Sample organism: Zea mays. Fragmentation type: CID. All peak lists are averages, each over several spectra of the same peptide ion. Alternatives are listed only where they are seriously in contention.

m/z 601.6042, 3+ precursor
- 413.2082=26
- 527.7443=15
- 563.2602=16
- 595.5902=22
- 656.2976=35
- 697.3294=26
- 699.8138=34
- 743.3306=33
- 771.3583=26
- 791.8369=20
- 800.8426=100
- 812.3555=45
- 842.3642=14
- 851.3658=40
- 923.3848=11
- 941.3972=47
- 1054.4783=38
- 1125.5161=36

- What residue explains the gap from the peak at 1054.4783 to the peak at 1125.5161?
  Delta = 71.0378; match: alanine (A) (residue mass 71.0371).

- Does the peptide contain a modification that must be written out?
  The answer is no.

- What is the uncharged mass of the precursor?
  The m/z less the proton mass (1.00728), all multiplied by 3, is 1801.791 Da.

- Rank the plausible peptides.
  1) TTDSSWALEDFHHEK, probability 0.99

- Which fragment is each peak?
  413.2082: y3 +HEK, 697.3294: y5 +FH, 812.3555: y6 +D, 941.3972: y7 +E, 1054.4783: y8 +L, 527.7443: y8^2+, 1125.5161: y9 +A, 563.2602: y9^2+, 656.2976: y10^2+ +W, 699.8138: y11^2+ +S, 743.3306: y12^2+ +S, 800.8426: y13^2+ +D, 851.3658: y14^2+ +T, 923.3848: y7-H2O, 791.8369: y13-H2O^2+, 842.3642: y14-H2O^2+, 595.5902: precursor-H2O^3+